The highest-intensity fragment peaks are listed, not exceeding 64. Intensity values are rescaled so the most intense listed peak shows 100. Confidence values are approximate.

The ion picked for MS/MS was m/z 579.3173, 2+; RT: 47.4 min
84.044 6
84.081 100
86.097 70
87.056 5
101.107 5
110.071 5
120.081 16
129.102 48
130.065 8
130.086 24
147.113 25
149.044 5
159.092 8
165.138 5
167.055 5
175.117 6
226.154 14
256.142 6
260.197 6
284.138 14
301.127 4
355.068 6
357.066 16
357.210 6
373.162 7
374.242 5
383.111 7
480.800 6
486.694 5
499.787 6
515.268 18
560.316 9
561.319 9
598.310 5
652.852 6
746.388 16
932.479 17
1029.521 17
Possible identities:
- KPWWWNLK 0.99
Modifications: none
Chemical formula: C60H80N14O10
Monoisotopic mass: 1156.6182 Da
Precursor mass error: +1.6 ppm
Neutral mass: 1156.620 Da
Residues whose order the peaks leave open: none
Fragment ions: y1 (147.113) | y2 (260.197) | y3 (374.242) | y4 (560.316) | y5 (746.388) | y6 (932.479) | y7 (1029.521) | y7^2 (515.268) | b2 (226.154) | b4 (598.310) | y1-18 (129.102) | y1-17 (130.086) | y3-17 (357.210) | a1 (101.107) | int PW-28 (256.142) | int PW (284.138) | int WN (301.127) | int WW (373.162) | Imm-K-17 (84.081) | Imm-L/I (86.097) | Imm-N (87.056) | Imm-W (159.092)

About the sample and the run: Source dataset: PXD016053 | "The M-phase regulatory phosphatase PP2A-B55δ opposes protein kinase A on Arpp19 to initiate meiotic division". The analysed material came from Xenopus laevis. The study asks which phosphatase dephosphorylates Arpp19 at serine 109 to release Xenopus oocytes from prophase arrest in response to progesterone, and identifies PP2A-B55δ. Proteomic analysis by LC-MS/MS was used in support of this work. Digested with trypsin. The peptides were measured on Q Exactive Plus.